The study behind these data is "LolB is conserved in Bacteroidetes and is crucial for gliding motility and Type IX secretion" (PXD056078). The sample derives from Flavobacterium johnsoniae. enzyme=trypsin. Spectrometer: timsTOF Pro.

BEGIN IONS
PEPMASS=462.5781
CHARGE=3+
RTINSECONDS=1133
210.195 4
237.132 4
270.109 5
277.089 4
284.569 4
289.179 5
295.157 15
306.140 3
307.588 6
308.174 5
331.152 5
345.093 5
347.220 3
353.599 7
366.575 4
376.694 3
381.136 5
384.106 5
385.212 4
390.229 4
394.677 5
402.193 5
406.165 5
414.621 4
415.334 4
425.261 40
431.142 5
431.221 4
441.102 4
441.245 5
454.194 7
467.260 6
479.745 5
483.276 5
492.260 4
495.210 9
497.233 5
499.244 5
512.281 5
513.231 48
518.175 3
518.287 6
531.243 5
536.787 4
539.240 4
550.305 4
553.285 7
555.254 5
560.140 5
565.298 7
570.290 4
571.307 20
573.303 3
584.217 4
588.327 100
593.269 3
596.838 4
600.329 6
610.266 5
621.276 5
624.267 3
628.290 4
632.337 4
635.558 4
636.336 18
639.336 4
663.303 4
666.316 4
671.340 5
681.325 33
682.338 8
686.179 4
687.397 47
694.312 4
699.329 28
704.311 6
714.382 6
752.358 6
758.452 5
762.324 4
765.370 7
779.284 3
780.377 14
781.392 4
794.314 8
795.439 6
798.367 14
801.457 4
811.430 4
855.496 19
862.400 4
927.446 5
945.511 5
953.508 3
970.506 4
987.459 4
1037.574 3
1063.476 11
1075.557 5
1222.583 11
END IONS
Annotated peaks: 425.261 = y3 +LHR; 588.327 = y4 +Y; 687.397 = y5 +V; 855.496 = y7 +PA; 970.506 = y8 +D; 531.243 = b5; 628.290 = b6 +P; 699.329 = b7 +A; 295.157 = y2-NH3; 571.307 = y4-NH3; 270.109 = b3-H2O; 513.231 = b5-H2O; 306.140 = b6-NH3^2; 681.325 = b7-H2O; 780.377 = b8-H2O; 671.340 = a7
Match: EASKDPAVYLHR 0.99
PTMs: none
Molecular formula: C61H96N18O19
Monoisotopic mass: 1384.7099 Da
Matched intensity: 47%
Backbone bonds with an ion: 6 of 11
Precursor neutral mass: 1384.712 Da